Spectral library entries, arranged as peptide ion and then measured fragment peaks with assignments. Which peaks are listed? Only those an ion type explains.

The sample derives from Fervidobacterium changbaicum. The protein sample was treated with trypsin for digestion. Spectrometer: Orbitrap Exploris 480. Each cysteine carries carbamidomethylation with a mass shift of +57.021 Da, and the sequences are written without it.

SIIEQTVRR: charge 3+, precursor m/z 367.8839
129.113 : 31 = imm(R), 158.092 : 60 = y1-NH3, 173.128 : 999 = a2,
175.119 : 735 = y1, 183.113 : 131 = b2-H2O, 201.123 : 162 = b2,
330.201 : 149 = y5++, 385.718 : 41 = y6-H2O++, 386.212 : 49 = y6-NH3++,
394.722 : 219 = y6++, 451.264 : 907 = y7++, 642.372 : 53 = y5-NH3
Est. probability: 0.99